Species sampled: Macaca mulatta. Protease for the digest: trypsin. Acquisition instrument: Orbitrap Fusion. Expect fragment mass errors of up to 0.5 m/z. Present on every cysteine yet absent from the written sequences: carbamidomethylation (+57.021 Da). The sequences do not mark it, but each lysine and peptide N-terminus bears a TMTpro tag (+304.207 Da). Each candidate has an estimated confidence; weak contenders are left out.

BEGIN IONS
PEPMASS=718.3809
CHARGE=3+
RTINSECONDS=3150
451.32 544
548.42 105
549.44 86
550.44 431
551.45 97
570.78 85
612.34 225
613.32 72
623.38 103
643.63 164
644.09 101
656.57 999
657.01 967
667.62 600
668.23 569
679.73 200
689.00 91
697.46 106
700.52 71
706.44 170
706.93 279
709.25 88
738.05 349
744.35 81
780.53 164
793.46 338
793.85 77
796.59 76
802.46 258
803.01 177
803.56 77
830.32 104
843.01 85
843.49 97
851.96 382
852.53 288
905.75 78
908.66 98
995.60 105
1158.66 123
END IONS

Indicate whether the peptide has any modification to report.
No, nothing to report.

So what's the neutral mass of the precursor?
The neutral mass is 2152.121 Da, from (m/z − 1.00728) × 3.

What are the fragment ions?
451.32 y1+
550.44 y2+
551.45 y2+ 13C
570.78 b8-H2O++ or y7-H2O++
623.38 y8++ or b9++
706.44 a4+
738.05 b11++
780.53 y4+
793.46 b12-H2O++ or a5+
802.46 b12++
843.01 b13-H2O++
851.96 b13++
908.66 y5+
995.60 y6+
1158.66 y7+ or b8+

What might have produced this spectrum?
1. DVSQSSSYSQTEVK: secure

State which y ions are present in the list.
y1, y2, y4, y5 and y6.

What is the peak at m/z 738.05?
What appears at m/z 738.05 is b11++, namely the first 11 residues (DVSQSSSYSQT), charge 2+.